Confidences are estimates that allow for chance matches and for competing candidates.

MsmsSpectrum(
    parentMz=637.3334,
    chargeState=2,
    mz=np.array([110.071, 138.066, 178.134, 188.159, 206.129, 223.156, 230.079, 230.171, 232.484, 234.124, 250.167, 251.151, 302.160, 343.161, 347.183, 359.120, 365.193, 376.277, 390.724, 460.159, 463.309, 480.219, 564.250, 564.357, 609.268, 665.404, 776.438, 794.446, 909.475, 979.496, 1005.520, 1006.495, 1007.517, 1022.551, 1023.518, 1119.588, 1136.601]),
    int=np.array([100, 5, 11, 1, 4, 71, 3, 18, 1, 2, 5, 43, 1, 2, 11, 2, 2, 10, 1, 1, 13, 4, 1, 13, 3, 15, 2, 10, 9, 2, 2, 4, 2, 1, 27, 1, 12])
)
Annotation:
110.071 → imm H
223.156 → a2
251.151 → b2
1023.518 → y7
230.171 → tag ion
665.404 → y4
564.357 → y3
463.309 → y2
1136.601 → y8
347.183 → b3-H2O
794.446 → y5
376.277 → y1
909.475 → y6
480.219 → b4
1006.495 → y7-NH3
609.268 → b5
230.079 → ND internal
776.438 → y5-H2O
365.193 → b3
343.161 → LND internal
359.120 → NDE internal
Putative IDs: {"HLNDETTSK[TMT6plex]": "99%"}
PTMs: a TMT 6/10/11-plex tag on K9; Formula: C50[13C]4H89N14[15N]O20; Monoisotopic mass: 1272.6513 Da; Mass error: +0.8 ppm; Intensity explained: 90%; Cleavages seen: 8 of 8; Organism: Mus musculus

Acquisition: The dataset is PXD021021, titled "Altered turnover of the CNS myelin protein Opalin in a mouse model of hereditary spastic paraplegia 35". Sample source (organism): Mus musculus. Myelin purified from brain by sucrose gradient; acetone precipitation, DTT reduction, acrylamide alkylation, trypsin digestion, TMTsixplex labelling, OFFGEL fractionation (12 fractions), StageTip desalting; Easy-nLC C18 60 min gradient, Orbitrap Velos HCD top10. Conditions of this sample: material: brain myelin; mixed conditions: wild type and FA2H knockout at 6, 13 and 17 months. Proteins were cut into peptides with trypsin. The mass spectrometer used for acquisition was LTQ Orbitrap Velos. Fragments with a clear isotope pattern were recalculated as singly charged ions.